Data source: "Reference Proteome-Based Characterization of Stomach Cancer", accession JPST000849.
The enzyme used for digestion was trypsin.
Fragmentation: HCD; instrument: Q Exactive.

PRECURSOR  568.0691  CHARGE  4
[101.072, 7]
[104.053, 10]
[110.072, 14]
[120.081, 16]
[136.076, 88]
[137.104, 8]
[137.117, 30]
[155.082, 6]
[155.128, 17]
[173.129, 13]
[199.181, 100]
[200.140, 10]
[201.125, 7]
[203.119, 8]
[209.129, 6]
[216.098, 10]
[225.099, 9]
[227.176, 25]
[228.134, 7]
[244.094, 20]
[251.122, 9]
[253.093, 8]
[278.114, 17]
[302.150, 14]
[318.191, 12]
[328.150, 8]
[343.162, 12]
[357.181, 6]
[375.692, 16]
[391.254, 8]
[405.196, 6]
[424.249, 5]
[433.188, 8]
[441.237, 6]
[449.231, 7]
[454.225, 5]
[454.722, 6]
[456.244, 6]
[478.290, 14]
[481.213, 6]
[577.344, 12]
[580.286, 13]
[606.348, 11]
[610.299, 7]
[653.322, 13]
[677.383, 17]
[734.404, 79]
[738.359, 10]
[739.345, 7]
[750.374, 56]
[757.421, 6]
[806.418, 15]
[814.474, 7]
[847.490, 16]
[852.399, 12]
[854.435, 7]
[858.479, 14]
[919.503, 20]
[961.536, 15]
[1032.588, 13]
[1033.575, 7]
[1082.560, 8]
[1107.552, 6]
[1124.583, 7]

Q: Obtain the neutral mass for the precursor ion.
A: The expression (m/z − 1.00728) × 4 evaluates to 2268.247 Da.

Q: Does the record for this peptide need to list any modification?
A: Yes. Modification(s): a heavy SILAC label on K6 and a heavy SILAC label on K20.

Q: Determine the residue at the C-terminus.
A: Lysine [K].

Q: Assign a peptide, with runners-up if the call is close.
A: IINEVK[Label:13C(6)15N(2)]PTEIYNLGAQSHVK[Label:13C(6)15N(2)]
Certainty: firm
Other possibilities: -

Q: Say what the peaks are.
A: imm(Q) = 101.072, imm(H) = 110.072, imm(Y) = 136.076, y1-H2O = 137.117, y1 = 155.128, a2 = 199.181, int. IN-CO = 200.140, int. QS = 216.098, int. SH = 225.099, b2 = 227.176, int. IN = 228.134, int. NE = 244.094, int. YN = 278.114, int. PTE = 328.150, int. NEV = 343.162, int. INE = 357.181, y3 = 391.254, y8(2+) = 424.249, int. PTEI = 441.237, y12(3+) = 456.244, y4 = 478.290, y5 = 606.348, y6 = 677.383, y7 = 734.404, y8 = 847.490, y9 = 961.536, b9 = 1032.588, y10 = 1124.583